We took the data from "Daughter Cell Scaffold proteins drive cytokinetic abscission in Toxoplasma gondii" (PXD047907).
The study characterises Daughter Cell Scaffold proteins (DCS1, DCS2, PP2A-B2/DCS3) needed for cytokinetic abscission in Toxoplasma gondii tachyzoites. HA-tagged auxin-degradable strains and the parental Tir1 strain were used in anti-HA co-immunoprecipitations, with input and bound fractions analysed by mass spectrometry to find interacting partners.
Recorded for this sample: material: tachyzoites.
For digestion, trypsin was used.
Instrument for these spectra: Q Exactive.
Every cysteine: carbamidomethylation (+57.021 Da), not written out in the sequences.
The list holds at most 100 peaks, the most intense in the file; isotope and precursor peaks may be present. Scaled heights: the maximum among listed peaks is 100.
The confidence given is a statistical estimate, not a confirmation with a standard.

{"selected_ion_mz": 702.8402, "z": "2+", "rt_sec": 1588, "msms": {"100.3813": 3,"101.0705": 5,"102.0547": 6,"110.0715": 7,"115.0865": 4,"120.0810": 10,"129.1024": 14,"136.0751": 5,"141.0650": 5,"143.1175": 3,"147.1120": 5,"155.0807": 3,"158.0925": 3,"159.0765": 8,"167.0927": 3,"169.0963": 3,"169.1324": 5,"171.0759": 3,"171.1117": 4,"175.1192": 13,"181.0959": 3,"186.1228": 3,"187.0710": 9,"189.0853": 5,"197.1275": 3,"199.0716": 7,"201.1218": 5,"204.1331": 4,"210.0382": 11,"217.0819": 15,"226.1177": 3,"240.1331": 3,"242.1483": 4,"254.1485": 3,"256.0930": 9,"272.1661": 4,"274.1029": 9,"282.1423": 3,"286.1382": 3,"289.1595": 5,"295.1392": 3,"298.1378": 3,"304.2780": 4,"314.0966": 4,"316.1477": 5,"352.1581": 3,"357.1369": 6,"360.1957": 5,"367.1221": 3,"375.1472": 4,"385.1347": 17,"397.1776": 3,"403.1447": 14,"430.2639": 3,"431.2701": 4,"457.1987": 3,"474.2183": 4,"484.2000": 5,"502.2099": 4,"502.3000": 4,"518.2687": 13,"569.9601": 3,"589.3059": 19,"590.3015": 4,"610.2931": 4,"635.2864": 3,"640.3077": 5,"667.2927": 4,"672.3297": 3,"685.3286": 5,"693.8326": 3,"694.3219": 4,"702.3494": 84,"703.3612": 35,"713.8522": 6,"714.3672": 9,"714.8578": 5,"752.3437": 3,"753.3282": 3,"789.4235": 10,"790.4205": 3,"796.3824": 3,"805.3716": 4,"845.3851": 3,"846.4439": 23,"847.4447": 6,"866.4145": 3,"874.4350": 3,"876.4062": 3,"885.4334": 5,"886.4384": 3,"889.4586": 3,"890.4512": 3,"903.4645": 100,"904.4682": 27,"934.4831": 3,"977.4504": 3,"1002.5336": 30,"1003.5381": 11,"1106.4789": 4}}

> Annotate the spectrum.
175.1192,y1 +R
289.1595,y3 +GG
360.1957,y4 +A
518.2687,y6 +SA
589.3059,y7 +A
789.4235,y9 +SL
846.4439,y10 +G
903.4645,y11 +G
1002.5336,y12 +V
187.0710,b2 +AD
274.1029,b3 +S
403.1447,b4 +E
502.2099,b5 +V
158.0925,y1-NH3
256.0930,b3-H2O
385.1347,b4-H2O
484.2000,b5-H2O
159.0765,a2
474.2183,a5
693.8326,parent-H2O²⁺
694.3219,parent-NH3²⁺
189.0853,internal SE-CO
199.0716,internal SE-H2O
201.1218,internal SL
217.0819,internal SE
286.1382,internal EVG
298.1378,internal SEV-H2O
316.1477,internal SEV
102.0547,E immonium
790.4205,y9 isotope
847.4447,y10 isotope
904.4682,y11 isotope
1003.5381,y12 isotope

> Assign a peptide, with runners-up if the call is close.
ADSEVGGSLASAAGGR, probability 99%